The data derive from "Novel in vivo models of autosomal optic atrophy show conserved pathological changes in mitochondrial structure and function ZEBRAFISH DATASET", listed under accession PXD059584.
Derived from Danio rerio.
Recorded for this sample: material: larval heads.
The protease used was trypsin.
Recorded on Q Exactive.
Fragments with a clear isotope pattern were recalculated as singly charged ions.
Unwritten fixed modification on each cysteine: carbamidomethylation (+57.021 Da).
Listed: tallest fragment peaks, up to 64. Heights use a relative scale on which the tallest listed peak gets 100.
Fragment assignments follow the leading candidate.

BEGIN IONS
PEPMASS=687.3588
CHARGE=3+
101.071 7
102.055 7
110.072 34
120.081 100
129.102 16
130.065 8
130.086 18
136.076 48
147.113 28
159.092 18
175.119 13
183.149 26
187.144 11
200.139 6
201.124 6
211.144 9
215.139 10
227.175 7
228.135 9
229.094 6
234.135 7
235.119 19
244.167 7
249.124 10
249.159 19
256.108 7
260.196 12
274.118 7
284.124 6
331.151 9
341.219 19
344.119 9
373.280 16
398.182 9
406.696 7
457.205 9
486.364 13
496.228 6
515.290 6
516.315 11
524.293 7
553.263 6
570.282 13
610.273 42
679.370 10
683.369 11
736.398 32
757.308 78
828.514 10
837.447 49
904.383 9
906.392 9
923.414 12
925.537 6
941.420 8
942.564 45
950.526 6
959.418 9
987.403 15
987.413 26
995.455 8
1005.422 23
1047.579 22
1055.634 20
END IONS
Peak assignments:
| m/z | ion |
|---|---|
| 147.113 | y1+ +K |
| 260.196 | y2+ +I |
| 373.280 | y3+ +L |
| 187.144 | y3++ |
| 486.364 | y4+ +L |
| 828.514 | y7+ +NDI |
| 942.564 | y8+ +N |
| 1055.634 | y9+ +I |
| 235.119 | b2+ +HP |
| 496.228 | b4+ +NF |
| 610.273 | b5+ +N |
| 757.308 | b6+ +M(ox) |
| 904.383 | b7+ +F |
| 1005.422 | b8+ +T |
| 129.102 | y1-H2O+ |
| 130.086 | y1-NH3+ |
| 925.537 | y8-NH3+ |
| 331.151 | b3-H2O+ |
| 941.420 | b8-CH4SO+ |
| 987.413 | b8-H2O+ |
| 200.139 | internal-IN-CO |
| 215.139 | internal-TI |
| 227.175 | internal-IL |
| 228.135 | internal-IN |
| 229.094 | internal-NN |
| 249.124 | internal-FT |
| 344.119 | internal-NND |
| 457.205 | internal-INND |
| 110.072 | Imm-H |
| 120.081 | Imm-F |
Proposed sequence: HPNFNM(ox)FTINNDILLIK (prob. 99%)
Theoretical neutral mass: 2059.0561 Da; Matched intensity: 57%; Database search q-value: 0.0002; Source protein: chymotrypsin (ctrb.2, Q1JPZ1); Taxon: Danio rerio; Neutral mass: 2059.055 Da; Order not shown by the fragments: H1-P2, N3-F4, N11-I13